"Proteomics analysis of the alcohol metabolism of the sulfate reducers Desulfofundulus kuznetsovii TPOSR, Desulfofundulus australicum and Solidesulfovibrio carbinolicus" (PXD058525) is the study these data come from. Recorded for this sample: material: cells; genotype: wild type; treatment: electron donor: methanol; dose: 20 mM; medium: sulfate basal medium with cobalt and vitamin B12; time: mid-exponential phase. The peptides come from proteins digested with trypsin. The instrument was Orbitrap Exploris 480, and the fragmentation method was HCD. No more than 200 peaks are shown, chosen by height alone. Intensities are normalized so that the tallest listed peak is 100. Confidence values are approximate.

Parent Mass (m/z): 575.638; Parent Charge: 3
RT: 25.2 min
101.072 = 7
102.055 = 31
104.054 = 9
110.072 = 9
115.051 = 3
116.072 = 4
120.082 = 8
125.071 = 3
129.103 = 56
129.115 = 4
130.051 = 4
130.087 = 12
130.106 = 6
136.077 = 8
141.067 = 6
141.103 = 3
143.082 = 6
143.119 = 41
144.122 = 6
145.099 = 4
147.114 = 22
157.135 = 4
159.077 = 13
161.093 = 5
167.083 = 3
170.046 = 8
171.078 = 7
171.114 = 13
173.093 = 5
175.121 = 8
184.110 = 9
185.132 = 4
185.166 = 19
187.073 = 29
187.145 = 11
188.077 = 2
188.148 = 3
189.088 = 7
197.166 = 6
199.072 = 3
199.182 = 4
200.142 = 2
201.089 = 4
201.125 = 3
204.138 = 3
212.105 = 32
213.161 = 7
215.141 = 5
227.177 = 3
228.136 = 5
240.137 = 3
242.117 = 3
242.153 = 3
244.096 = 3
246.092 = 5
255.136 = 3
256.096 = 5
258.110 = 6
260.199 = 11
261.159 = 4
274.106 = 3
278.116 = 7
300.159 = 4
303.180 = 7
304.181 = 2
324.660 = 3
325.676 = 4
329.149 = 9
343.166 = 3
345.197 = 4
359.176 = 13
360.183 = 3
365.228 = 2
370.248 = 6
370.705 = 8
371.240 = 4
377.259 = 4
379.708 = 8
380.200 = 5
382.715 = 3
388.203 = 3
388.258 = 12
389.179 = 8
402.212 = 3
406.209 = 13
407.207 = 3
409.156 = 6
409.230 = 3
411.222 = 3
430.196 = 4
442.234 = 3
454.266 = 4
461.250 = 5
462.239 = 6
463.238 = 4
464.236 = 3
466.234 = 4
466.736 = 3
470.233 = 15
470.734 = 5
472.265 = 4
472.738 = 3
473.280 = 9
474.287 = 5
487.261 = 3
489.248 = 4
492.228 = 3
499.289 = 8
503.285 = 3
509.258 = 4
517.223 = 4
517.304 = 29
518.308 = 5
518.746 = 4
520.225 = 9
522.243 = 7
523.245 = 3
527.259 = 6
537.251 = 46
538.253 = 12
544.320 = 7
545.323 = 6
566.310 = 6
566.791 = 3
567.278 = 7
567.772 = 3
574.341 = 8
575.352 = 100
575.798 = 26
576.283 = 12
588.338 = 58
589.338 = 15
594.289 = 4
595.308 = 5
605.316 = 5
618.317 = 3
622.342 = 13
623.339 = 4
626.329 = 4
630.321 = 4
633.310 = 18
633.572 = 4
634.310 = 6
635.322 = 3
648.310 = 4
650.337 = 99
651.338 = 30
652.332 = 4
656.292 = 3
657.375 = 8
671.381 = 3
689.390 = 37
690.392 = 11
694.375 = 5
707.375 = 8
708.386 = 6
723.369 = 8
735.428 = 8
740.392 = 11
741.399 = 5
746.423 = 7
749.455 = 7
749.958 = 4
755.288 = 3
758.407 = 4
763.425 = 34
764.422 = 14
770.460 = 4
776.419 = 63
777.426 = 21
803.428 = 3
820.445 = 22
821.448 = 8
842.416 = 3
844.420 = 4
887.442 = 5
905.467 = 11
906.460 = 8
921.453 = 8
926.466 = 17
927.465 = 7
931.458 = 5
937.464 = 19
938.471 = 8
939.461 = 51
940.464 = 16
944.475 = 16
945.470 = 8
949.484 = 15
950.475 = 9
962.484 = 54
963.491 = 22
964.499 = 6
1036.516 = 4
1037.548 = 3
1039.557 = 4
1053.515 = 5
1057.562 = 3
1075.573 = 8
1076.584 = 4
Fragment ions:
* 147.114 = y1+
* 260.199 = y2+
* 388.258 = y3+
* 517.304 = y4+
* 588.338 = y5+
* 689.390 = y6+
* 345.197 = y6++
* 776.419 = y7+
* 905.467 = y8+
* 962.484 = y9+
* 1075.573 = y10+
* 406.209 = b3+
* 537.251 = b4+
* 650.337 = b5+
* 325.676 = b5++
* 763.425 = b6+
* 820.445 = b7+
* 949.484 = b8+
* 1036.516 = b9+
* 129.103 = y1-H2O+
* 130.087 = y1-NH3+
* 370.248 = y3-H2O+
* 499.289 = y4-H2O+
* 671.381 = y6-H2O+
* 758.407 = y7-H2O+
* 379.708 = y7-H2O++
* 380.200 = y7-NH3++
* 887.442 = y8-H2O+
* 944.475 = y9-H2O+
* 472.738 = y9-H2O++
* 1057.562 = y10-H2O+
* 388.203 = b3-H2O+
* 389.179 = b3-NH3+
* 520.225 = b4-NH3+
* 633.310 = b5-NH3+
* 803.428 = b7-NH3+
* 402.212 = b7-NH3++
* 466.234 = b8-H2O++
* 509.258 = a4+
* 622.342 = a5+
* 735.428 = a6+
* 143.119 = int. IG-CO
* 145.099 = int. TA-CO
* 159.077 = int. GE-CO
* 161.093 = int. ST-CO
* 171.078 = int. ST-H2O
* 171.114 = int. IG
* 173.093 = int. TA
* 187.073 = int. GE
* 189.088 = int. ST
* 199.182 = int. LI-CO
* 201.089 = int. AE
* 227.177 = int. LI
* 242.153 = int. QI
* 246.092 = int. NM
* 256.096 = int. GES-H2O
* 258.110 = int. EQ
* 274.106 = int. GES
* 278.116 = int. YN
* 300.159 = int. IGE
* 329.149 = int. AEQ
* 359.176 = int. NML
* 409.156 = int. YNM
* 430.196 = int. TAEQ
* 442.234 = int. AEQI
* 472.265 = int. NMLI
* 522.243 = int. YNML
* 101.072 = imm(Q)
* 102.055 = imm(E)
* 104.054 = imm(M)
* 136.077 = imm(Y)
* 144.122 = int. IG-CO isotope
* 188.077 = int. GE isotope
* 360.183 = int. NML isotope
* 466.736 = b8-H2O++ isotope
* 518.308 = y4+ isotope
* 523.245 = int. YNML isotope
* 538.253 = b4+ isotope
* 589.338 = y5+ isotope
* 634.310 = b5-NH3+ isotope
* 651.338 = b5+ isotope
* 690.392 = y6+ isotope
* 764.422 = b6+ isotope
* 777.426 = y7+ isotope
* 821.448 = b7+ isotope
* 945.470 = y9-H2O+ isotope
* 963.491 = y9+ isotope
* 964.499 = y9+ 2nd isotope
* 1076.584 = y10+ isotope
Call: KYNMLIGESTAEQIK (high)
Theoretical neutral mass: 1723.8815 Da
Protein: Cell shape-determining protein MreB (mreB, A0A4P6HS81)
Protein positions: 206-220
Observed mass: 1723.892 Da
Order not shown by the fragments: K1-N3